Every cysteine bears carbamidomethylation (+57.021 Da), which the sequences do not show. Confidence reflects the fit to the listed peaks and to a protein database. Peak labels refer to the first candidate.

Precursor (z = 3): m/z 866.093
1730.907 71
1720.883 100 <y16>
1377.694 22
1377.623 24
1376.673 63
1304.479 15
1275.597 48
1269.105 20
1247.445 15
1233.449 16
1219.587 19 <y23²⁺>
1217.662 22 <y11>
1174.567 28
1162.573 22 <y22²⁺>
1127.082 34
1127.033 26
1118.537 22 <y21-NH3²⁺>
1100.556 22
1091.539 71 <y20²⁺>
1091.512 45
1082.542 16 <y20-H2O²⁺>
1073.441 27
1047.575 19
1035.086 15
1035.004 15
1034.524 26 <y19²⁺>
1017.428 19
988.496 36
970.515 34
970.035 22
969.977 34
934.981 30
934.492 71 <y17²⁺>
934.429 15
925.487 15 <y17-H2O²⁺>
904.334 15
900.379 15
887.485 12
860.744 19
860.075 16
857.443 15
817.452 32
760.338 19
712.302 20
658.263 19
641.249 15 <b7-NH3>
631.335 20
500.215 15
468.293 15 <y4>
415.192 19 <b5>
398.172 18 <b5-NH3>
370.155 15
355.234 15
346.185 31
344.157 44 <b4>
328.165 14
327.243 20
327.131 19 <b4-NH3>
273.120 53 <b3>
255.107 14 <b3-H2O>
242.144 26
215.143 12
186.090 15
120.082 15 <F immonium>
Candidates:
1. ASNAANEAFSSETVGLAHLEEHAIK: 90%
Calculated mass: 2595.2565 Da
Explained intensity: 36%
Backbone bonds with an ion: 9 of 24
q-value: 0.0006
Organism: Opisthorchis viverrini
Precursor neutral mass: 2595.257 Da
Order taken from the database: A1-S2, E7-A8, S10-V14, G15-E21, H22-K25

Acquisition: Sample origin: Opisthorchis viverrini. The study characterises the proteome of the larger extracellular vesicles (microvesicles pelleting at 15,000 g) released by the liver fluke Opisthorchis viverrini. Vesicles were split into surface-exposed peptides, luminal cargo and membrane-associated proteins, and each fraction was analysed by LC-MS/MS. Sample details: material: extracellular vesicles pelleting at 15,000 g (microvesicles); extract: EV cargo (luminal) proteins. The sample was digested using trypsin. The mass spectrometer used for acquisition was TripleTOF 6600.